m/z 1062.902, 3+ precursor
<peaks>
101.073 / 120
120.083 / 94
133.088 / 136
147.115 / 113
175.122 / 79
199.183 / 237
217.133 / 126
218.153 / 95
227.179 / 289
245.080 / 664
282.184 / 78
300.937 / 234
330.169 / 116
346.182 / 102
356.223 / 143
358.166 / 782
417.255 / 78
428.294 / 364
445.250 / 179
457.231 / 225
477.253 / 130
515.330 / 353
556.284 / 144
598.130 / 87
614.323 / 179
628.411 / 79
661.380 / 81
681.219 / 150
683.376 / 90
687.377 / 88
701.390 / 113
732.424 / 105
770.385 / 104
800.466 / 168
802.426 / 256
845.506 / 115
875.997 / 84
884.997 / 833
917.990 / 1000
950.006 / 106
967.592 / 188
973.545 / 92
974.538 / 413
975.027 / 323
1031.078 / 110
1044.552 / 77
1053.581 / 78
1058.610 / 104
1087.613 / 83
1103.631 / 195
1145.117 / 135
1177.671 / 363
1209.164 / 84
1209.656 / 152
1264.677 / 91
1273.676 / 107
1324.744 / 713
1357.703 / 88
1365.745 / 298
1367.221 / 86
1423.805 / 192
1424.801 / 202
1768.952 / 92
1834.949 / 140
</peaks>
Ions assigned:
imm Q	101.073
y1	147.115
y2	218.153
b2	245.080
a3	330.169
b3	358.166
b4	457.231
y4	477.253
y6	661.380
y7	732.424
b7	770.385
y8	845.506
y17 2+	917.990
y18 2+	974.538
y19 2+	1031.078
y10	1058.610
y20 2+	1087.613
y21 2+	1145.117
y22 2+	1209.164
y22 2+ M+1	1209.656
y23-NH3 2+	1264.677
y25 2+	1365.745
y17	1834.949
Peptide call: DEIVGQQQDIILPGEHNLENVLAAIC(+57.02)VAK, probability 0.99
Molecular formula: C138H228N38O46S | Matched intensity: 41% | Bond coverage: 16 of 28 | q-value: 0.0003 | Source protein: UDP-N-acetylmuramoylalanine--D-glutamate ligase (murD, A0A1D2LHU6) | Protein positions: 264-292 | Species: Brochothrix thermosphacta

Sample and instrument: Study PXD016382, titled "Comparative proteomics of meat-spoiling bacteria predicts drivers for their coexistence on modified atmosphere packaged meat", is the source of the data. Conditions of this sample: material: bacterial cells; medium: meat simulation medium; time: exponential growth phase. The proteins had been digested by trypsin. The mass spectrometer used was Q Exactive HF-X, with HCD as the fragmentation method.